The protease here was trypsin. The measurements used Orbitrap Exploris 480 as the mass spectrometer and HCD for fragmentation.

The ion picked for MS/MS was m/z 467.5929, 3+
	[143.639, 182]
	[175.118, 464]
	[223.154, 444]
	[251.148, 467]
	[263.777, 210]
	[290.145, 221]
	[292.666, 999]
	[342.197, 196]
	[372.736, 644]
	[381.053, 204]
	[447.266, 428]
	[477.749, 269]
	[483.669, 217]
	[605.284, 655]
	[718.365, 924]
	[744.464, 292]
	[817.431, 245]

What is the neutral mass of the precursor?
Neutral mass: 1399.757 Da; formula: (m/z − 1.00728) × 3.

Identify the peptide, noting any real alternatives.
HIPVHVISVEDR [almost certain]

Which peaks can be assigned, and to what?
175.118: y1+ | 223.154: a2+ | 251.148: b2+ | 290.145: y2+ | 292.666: b5++ | 342.197: b6++ | 447.266: b4+ | 477.749: y8++ | 605.284: y5+ | 718.365: y6+ | 817.431: y7+

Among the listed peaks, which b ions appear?
b2, b4, b5 and b6.

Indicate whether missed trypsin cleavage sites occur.
There are none.

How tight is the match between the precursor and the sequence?
-0.2 ppm, based on a calculated m/z of 467.5930.

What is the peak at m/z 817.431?
m/z 817.431 represents y7+, namely the last 7 residues (VISVEDR), charge 1+.